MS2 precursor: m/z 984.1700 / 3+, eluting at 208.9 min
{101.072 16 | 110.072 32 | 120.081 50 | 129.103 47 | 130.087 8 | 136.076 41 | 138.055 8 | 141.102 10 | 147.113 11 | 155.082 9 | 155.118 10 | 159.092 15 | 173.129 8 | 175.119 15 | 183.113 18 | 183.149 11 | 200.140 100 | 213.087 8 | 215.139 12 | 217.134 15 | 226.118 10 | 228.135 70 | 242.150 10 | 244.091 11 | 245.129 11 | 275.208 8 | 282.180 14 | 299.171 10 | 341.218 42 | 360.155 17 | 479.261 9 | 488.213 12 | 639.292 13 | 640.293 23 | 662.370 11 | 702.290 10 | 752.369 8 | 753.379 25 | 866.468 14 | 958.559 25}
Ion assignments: Q immonium 101.072, F immonium 120.081, y1-H2O 129.103, y1-NH3 130.087, y1 147.113, a2 200.140, b2 228.135, y2 275.208, b3 341.218, internal-PFD 360.155, internal-PFDQ 488.213, y8 958.559
Assignment: NLIPFDQMTIEDLNEAFPETKLDKK as its M+1 isotope, toss-up, 60%
Precursor neutral mass: 2949.488 Da (M+1 peak)

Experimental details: The sample originates from Homo sapiens. Recorded for this sample: material: peripheral blood mononuclear cells; treatment: inflammatory stimulation plus dexamethasone; extract: cytoplasmic proteins. enzyme=trypsin. The peptide ions were fragmented by HCD.